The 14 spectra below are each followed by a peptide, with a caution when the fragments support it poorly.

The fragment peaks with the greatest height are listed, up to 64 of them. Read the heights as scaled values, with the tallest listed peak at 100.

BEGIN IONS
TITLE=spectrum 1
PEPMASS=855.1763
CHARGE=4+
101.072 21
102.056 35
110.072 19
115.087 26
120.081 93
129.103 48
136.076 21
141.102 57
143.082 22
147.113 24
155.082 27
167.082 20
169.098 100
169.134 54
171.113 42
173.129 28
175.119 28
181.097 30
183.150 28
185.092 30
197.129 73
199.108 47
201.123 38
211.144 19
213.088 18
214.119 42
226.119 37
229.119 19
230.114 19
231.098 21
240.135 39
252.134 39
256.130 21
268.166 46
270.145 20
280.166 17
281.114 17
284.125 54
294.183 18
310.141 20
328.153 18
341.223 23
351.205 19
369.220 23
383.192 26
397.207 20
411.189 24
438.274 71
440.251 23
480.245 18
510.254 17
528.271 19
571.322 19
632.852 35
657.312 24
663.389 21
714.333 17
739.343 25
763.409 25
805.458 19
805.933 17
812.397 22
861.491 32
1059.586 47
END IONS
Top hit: S(ph)SSDHSLPSIASLNVGSSLPTLQPTPTPQPPPK
ID confidence: unlikely
Other candidates: SSSDHS(ph)LPSIASLNVGSSLPTLQPTPTPQPPPK [unlikely]
Ion assignments (best match): {"y1 +K": 147.11, "y3 +PP": 341.22, "y3²⁺": 171.11, "y4 +P": 438.27, "y6 +PQ": 663.39, "y8 +PT": 861.49, "y10 +PT": 1059.59, "y1-H2O": 129.10, "Imm-Q": 101.07, "Imm-H": 110.07}

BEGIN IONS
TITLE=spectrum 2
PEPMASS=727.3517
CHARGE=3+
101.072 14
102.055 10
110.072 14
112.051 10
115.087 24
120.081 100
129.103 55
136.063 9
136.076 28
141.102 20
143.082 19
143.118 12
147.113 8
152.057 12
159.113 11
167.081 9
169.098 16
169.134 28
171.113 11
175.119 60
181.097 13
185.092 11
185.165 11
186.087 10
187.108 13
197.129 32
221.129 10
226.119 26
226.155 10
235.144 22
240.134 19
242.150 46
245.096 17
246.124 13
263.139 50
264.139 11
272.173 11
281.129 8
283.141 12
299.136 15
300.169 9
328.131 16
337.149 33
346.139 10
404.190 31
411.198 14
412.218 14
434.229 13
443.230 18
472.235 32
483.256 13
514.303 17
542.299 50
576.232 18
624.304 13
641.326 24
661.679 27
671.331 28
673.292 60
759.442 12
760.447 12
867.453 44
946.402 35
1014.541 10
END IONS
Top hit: AVGINSTSGAPTREPTERT(ph)R
ID confidence: unlikely
Other candidates: AVGINSTSGAPTREPT(ph)ERTR [unlikely]; AVGINS(ph)TSGAPTREPTERTR [unlikely]; AVGINSTS(ph)GAPTREPTERTR [unlikely]
Ion assignments (best match): {"y1 +R": 175.12, "b2 +AV": 171.11, "b6": 542.30, "b14²⁺": 671.33, "a2": 143.12, "Imm-E": 102.06}

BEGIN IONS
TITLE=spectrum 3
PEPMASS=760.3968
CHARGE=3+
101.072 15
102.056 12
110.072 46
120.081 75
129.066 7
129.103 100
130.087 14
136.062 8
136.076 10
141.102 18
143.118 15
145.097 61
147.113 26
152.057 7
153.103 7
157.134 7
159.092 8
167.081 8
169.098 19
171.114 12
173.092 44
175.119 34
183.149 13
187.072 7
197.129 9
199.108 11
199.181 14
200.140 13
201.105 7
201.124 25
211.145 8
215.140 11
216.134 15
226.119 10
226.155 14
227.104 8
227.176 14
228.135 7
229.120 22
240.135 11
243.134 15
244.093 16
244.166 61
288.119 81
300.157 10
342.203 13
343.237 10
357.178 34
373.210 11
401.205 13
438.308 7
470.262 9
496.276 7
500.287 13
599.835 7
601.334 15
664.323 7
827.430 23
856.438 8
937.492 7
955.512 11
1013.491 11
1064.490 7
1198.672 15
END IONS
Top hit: TADLLLENLPMYGS(ph)PLKVPK
ID confidence: probable
Stretches of unproven order: T1-A2, L5-K17
Ion assignments: {"y1 +K": 147.11, "y2 +P": 244.17, "y3 +V": 343.24, "b2 +TA": 173.09, "b3 +D": 288.12, "b4 +L": 401.21, "y1-H2O": 129.10, "y1-NH3": 130.09, "y2-H2O": 226.16, "y11-H3PO4": 1198.67, "y11-H3PO4²⁺": 599.84, "b5-H2O": 496.28, "a2": 145.10, "a4": 373.21, "internal ADL": 300.16, "internal DLL": 342.20, "internal LEN": 357.18, "internal PLKV": 438.31, "internal LLEN": 470.26, "Imm-E": 102.06, "Imm-Y": 136.08}

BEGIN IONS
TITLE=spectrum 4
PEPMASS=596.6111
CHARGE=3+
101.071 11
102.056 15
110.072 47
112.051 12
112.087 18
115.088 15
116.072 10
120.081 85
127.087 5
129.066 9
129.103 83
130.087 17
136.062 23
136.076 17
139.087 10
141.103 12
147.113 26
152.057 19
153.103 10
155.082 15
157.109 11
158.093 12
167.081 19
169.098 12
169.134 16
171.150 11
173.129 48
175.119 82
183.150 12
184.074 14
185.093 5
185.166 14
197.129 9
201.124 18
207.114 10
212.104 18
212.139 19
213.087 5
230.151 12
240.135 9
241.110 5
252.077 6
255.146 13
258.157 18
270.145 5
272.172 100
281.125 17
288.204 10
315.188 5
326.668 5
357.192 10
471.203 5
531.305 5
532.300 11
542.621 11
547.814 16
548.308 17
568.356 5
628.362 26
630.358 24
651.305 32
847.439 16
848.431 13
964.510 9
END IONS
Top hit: RRSS(ph)LM(ox)NPVGASSSSR
ID confidence: possible
Other candidates: RRS(ph)SLM(ox)NPVGASSSSR [possible]
Ion assignments (best match): {"y1 +R": 175.12, "y7": 651.31, "y9 +PV": 847.44, "b2²⁺ +RR": 157.11, "b7²⁺": 471.20, "y1-NH3": 158.09, "Imm-R-NH3": 112.09}

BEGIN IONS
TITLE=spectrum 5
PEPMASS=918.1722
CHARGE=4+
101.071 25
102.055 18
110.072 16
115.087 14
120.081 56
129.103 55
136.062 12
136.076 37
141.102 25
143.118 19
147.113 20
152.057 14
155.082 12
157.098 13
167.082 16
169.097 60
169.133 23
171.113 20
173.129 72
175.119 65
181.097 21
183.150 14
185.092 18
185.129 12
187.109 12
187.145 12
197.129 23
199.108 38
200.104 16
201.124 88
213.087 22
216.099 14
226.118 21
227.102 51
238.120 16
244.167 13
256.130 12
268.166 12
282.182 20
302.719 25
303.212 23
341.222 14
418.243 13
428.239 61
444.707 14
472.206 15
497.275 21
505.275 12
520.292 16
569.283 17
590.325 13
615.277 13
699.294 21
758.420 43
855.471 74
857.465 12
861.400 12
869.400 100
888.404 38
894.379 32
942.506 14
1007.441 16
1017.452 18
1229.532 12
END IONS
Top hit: SLLPALS(ph)QPVAATTPEPEPASTDSPDEPEEDDRK
ID confidence: possible
Other candidates: SLLPALSQPVAATT(ph)PEPEPASTDSPDEPEEDDRK [unlikely]; SLLPALSQPVAAT(ph)TPEPEPASTDSPDEPEEDDRK [unlikely]
Ion assignments (best match): {"y1 +K": 147.11, "y2 +R": 303.21, "y3 +D": 418.24, "y7": 888.40, "y7²⁺": 444.71, "y8 +E": 1017.45, "y10 +PD": 1229.53, "y10²⁺": 615.28, "y16²⁺": 894.38, "y18²⁺ +PE": 1007.44, "b2 +SL": 201.12, "y1-H2O": 129.10, "a2": 173.13, "internal PAS-H2O": 238.12, "internal PAS": 256.13, "internal PVA": 268.17, "internal LPA": 282.18, "internal PASTD": 472.21, "Imm-Q": 101.07, "Imm-E": 102.06}

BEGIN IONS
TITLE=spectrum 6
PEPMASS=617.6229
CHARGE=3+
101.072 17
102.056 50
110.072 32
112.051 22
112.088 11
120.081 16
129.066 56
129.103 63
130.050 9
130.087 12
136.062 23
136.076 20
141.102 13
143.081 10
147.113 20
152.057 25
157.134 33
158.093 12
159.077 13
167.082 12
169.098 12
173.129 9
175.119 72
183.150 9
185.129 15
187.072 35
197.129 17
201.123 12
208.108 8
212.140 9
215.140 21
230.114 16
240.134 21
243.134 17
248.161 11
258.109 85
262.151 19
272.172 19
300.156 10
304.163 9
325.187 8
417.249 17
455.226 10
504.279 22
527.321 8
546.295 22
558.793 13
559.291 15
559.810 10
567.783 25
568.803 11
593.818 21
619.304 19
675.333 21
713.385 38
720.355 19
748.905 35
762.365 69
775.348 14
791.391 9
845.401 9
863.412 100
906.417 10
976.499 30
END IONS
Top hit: IPGS(ph)PALSAADATDLESR
ID confidence: possible
Other candidates: IPGSPALS(ph)AADATDLESR [possible]
Ion assignments (best match): {"y1 +R": 175.12, "y2 +S": 262.15, "y4 +LE": 504.28, "y5 +D": 619.30, "y6 +T": 720.36, "y7 +A": 791.39, "y8 +D": 906.42, "y1-NH3": 158.09, "a2": 183.15, "Imm-E": 102.06, "Imm-R-NH3": 112.09}

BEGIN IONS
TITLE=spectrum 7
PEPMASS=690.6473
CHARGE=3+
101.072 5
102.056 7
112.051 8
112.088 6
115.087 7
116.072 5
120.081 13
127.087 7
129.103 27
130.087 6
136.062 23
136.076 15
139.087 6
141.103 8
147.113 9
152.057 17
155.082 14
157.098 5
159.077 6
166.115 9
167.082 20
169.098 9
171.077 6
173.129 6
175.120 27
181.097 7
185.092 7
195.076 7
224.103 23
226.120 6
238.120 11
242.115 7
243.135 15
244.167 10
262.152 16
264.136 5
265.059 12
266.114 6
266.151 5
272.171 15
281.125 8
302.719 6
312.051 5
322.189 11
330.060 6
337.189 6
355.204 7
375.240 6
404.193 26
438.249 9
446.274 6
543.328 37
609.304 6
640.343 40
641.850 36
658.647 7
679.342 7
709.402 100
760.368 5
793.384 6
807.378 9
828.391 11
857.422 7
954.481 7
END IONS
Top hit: TTSPASGLGGPGS(ph)IPS(ph)PAISR
ID confidence: unlikely
Other candidates: TT(ph)SPASGLGGPGSIPS(ph)PAISR [unlikely]; T(ph)TSPASGLGGPGSIPS(ph)PAISR [unlikely]; TTSPAS(ph)GLGGPGSIPS(ph)PAISR [unlikely]
Ion assignments (best match): {"y1 +R": 175.12, "y2 +S": 262.15, "y3 +I": 375.24, "y4 +A": 446.27, "y5 +P": 543.33, "y5²⁺": 272.17, "y7 +PS(ph)": 807.38, "y7²⁺": 404.19, "y7-H3PO4": 709.40, "y7-H3PO4²⁺": 355.20, "b2-H2O": 185.09, "Imm-R-NH3": 112.09}

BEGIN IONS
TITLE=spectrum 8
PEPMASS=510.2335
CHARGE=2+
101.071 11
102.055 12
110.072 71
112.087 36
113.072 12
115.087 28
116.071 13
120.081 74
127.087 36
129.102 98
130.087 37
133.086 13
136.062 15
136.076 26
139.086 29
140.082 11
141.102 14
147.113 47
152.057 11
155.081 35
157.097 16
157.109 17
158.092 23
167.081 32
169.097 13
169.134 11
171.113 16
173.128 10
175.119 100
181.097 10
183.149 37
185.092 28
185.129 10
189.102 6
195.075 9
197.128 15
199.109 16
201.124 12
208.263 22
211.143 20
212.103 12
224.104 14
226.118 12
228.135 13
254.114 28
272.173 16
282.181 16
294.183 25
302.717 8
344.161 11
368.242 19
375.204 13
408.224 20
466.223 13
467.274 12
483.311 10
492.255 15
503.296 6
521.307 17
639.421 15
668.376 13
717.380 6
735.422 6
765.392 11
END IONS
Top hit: S(ph)PSFLNFK
ID confidence: likely
Other candidates: SPS(ph)FLNFK [unlikely]
Ion assignments (best match): {"y1 +K": 147.11, "y2 +F": 294.18, "y3 +N": 408.22, "y4 +L": 521.31, "y5 +F": 668.38, "y1-H2O": 129.10, "y1-NH3": 130.09, "y4-H2O": 503.30, "b2-H3PO4": 167.08, "b3-H3PO4": 254.11, "internal FLN": 375.20, "Imm-F": 120.08}

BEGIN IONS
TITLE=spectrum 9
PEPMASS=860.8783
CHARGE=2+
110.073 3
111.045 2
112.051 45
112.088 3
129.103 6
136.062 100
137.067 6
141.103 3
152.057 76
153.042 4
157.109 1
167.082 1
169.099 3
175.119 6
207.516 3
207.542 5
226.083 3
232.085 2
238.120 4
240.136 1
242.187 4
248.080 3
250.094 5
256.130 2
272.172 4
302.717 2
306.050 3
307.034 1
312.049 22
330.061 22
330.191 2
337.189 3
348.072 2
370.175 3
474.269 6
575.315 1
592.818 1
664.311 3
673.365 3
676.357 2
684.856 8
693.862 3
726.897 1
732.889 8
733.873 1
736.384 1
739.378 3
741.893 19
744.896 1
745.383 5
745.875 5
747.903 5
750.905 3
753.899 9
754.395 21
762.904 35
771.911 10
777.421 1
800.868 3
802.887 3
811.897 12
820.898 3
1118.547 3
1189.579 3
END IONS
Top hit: RS(ph)SSVAGS(ph)RPGLSGSR
ID confidence: unlikely
Other candidates: RSS(ph)SVAGS(ph)RPGLSGSR [unlikely]; RSSS(ph)VAGS(ph)RPGLSGSR [unlikely]
Ion assignments (best match): {"y1 +R": 175.12, "y7": 673.37, "y1-H2O": 157.11, "prec-H3PO4²⁺": 811.90, "Imm-R-NH3": 112.09}

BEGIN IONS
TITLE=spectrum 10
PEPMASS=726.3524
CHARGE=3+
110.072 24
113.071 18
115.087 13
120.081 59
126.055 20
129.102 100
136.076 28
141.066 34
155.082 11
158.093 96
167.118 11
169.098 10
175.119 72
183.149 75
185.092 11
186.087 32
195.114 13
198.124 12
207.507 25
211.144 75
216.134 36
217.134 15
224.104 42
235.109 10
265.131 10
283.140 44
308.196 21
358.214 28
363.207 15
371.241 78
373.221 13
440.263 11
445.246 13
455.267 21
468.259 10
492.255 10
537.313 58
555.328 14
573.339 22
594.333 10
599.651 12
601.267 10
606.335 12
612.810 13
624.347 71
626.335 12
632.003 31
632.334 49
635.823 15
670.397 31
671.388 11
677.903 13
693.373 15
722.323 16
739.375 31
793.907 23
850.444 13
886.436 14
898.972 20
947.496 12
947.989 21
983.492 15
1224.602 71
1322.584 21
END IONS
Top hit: NAPPLFSKPSGPFDSPS(ph)PVR
ID confidence: probable
Other candidates: NAPPLFSKPSGPFDS(ph)PSPVR [unlikely]
Stretches of unproven order: N1-A2, P4-K8, P9-D14, S15-S17, P18-V19
Ion assignments (best match): {"y1 +R": 175.12, "y3 +PV": 371.24, "y6 +SPS(ph)": 722.32, "y12": 1322.58, "b2 +NA": 186.09, "b3 +P": 283.14, "y4-H3PO4": 440.26, "y5-H3PO4": 537.31, "y6-H3PO4": 624.35, "y7-H3PO4": 739.38, "y8-H3PO4": 886.44, "y9-H3PO4": 983.49, "y9-H3PO4²⁺": 492.26, "y12-H3PO4": 1224.60, "y12-H3PO4²⁺": 612.81, "y15-H3PO4²⁺": 793.91, "y16-H3PO4²⁺": 850.44, "y17-H3PO4²⁺": 898.97, "y18-H3PO4²⁺": 947.50, "b3-H2O": 265.13, "a2": 158.09, "internal GP": 155.08, "internal PP-CO": 167.12, "internal AP": 169.10, "internal PL-CO": 183.15, "internal PS": 185.09, "internal PP": 195.11, "internal SK-H2O": 198.12, "internal PL": 211.14, "internal SK": 216.13, "internal FS": 235.11, "internal PPL": 308.20, "internal PLF": 358.21, "internal PLFS": 445.25, "internal PPLF": 455.27, "internal PLFSK": 573.34, "internal PPLFSK": 670.40, "Imm-F": 120.08}

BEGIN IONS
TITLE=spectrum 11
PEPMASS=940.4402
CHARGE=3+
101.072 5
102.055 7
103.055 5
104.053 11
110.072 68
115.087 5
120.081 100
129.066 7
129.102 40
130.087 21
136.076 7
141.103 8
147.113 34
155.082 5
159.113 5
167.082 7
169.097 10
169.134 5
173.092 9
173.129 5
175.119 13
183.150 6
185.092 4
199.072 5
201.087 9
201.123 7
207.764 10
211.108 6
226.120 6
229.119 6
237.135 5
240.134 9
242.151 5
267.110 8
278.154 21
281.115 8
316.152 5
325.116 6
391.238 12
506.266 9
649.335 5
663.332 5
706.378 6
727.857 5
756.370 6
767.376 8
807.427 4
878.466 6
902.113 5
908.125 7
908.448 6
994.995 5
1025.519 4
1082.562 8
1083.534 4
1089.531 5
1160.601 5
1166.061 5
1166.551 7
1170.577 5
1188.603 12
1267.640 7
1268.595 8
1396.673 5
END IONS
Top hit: ESGS(ph)PAPREPVVHEGQGFATSIDLMK
ID confidence: likely
Other candidates: ES(ph)GSPAPREPVVHEGQGFATSIDLMK [unlikely]
Ion assignments (best match): {"y1 +K": 147.11, "y2 +M": 278.15, "y3 +L": 391.24, "y4 +D": 506.27, "y6 +SI": 706.38, "y7 +T": 807.43, "y8 +A": 878.47, "y9 +F": 1025.52, "y10 +G": 1082.56, "y12 +GQ": 1267.64, "y13 +E": 1396.67, "y14²⁺ +H": 767.38, "y1-H2O": 129.10, "y1-NH3": 130.09, "b2-H2O": 199.07, "b11-H3PO4": 1089.53, "b12-H3PO4": 1188.60, "b13-H3PO4²⁺": 663.33, "b14-H3PO4²⁺": 727.86, "b15-H3PO4²⁺": 756.37, "b23-H3PO4²⁺": 1166.06, "a1": 102.06, "internal PA-CO": 141.10, "internal AT-H2O": 155.08, "internal PA": 169.10, "internal AT": 173.09, "internal SI-CO": 173.13, "internal SI": 201.12, "internal ID": 229.12, "internal VH": 237.14, "internal HE": 267.11, "internal SID": 316.15, "Imm-Q": 101.07, "Imm-M": 104.05, "Imm-H": 110.07, "Imm-F": 120.08}

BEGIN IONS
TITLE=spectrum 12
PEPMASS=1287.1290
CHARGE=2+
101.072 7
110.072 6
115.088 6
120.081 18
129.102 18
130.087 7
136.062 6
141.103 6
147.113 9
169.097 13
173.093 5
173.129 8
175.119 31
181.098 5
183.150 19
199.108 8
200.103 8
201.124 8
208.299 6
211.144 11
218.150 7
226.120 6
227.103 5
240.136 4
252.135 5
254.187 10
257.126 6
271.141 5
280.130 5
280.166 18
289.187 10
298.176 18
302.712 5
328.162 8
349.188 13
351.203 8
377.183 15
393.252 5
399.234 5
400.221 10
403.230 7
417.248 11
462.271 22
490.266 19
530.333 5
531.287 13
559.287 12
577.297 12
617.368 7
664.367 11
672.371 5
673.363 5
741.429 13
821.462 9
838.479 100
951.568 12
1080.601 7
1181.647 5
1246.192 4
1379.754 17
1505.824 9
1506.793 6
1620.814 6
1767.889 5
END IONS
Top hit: EPAPLSLFDGS(ph)PTTELPPIQLDR
ID confidence: confident
Stretches of unproven order: E1-P2, A3-S11, P12-T13, P18-I19, L21-D22
Ion assignments: {"y1 +R": 175.12, "y3 +LD": 403.23, "y4 +Q": 531.29, "y6 +PI": 741.43, "y7 +P": 838.48, "y8 +L": 951.57, "y9 +E": 1080.60, "y10 +T": 1181.65, "y12 +PT": 1379.75, "b2 +EP": 227.10, "y7-NH3": 821.46, "y15-H3PO4": 1620.81, "y16-H3PO4": 1767.89, "b3-H2O": 280.13, "b4-H2O": 377.18, "b5-H2O": 490.27, "b6-H2O": 577.30, "a2": 199.11, "internal PA-CO": 141.10, "internal PA": 169.10, "internal LS-CO": 173.13, "internal PL-CO": 183.15, "internal LS": 201.12, "internal PL": 211.14, "internal PLS-H2O": 280.17, "internal PLS": 298.18, "internal PPIQLD": 664.37, "Imm-Q": 101.07, "Imm-F": 120.08}

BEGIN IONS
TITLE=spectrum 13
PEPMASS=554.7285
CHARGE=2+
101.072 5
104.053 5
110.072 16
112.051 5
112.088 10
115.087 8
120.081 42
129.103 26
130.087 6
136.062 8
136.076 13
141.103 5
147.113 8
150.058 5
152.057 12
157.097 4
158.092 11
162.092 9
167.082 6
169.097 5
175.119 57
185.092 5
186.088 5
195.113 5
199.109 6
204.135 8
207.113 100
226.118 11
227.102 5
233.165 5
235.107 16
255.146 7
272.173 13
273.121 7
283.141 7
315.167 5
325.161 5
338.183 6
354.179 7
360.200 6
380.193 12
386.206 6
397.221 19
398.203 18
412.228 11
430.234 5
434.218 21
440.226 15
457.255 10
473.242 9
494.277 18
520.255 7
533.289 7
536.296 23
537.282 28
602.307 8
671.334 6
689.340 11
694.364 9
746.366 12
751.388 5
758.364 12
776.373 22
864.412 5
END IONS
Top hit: SFSSS(ph)VGMAR
ID confidence: likely
Other candidates: SFSS(ph)SVGMAR [unlikely]
Ion assignments (best match): {"y1 +R": 175.12, "y4 +GMA": 434.22, "y5 +V": 533.29, "b2 +SF": 235.11, "y1-NH3": 158.09, "y6-H3PO4": 602.31, "y7-H3PO4": 689.34, "y8-H3PO4": 776.37, "a2": 207.11, "Imm-M": 104.05, "Imm-R-NH3": 112.09, "Imm-F": 120.08}

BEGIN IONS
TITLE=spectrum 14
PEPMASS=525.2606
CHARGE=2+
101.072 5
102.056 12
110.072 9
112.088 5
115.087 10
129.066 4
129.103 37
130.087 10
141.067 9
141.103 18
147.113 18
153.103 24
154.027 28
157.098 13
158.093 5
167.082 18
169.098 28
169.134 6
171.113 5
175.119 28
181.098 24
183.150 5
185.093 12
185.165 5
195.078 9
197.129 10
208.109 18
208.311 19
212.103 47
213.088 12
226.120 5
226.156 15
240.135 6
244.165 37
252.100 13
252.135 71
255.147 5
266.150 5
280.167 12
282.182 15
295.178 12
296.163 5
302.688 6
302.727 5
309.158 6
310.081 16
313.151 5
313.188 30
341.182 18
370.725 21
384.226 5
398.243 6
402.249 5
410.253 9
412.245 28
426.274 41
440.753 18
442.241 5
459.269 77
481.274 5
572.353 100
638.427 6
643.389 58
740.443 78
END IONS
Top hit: AGT(ph)PALGGGLR
ID confidence: confident
Stretches of unproven order: A1-G2, G8-L10
Ion assignments: {"y1 +R": 175.12, "y4 +GGL": 402.25, "y5 +G": 459.27, "y6 +L": 572.35, "y7 +A": 643.39, "y8 +P": 740.44, "y8²⁺": 370.73, "b2 +AG": 129.07, "b3 +T(ph)": 310.08, "y1-NH3": 158.09, "y5-NH3": 442.24, "y9-H3PO4²⁺": 412.25, "y10-H3PO4²⁺": 440.75, "b3-H3PO4": 212.10, "b4-H3PO4": 309.16, "a2": 101.07, "internal PA-CO": 141.10, "internal PA": 169.10, "internal LG": 171.11, "internal PAL": 282.18, "Imm-R-NH3": 112.09}

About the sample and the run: Species sampled: Neurospora crassa. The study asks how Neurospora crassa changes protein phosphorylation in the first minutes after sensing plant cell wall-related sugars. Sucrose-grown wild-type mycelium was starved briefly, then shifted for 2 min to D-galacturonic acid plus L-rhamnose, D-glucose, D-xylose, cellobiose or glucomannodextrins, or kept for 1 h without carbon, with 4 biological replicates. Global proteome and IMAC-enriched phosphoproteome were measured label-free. Protease for the digest: trypsin. Mass spectrometer used: Q Exactive.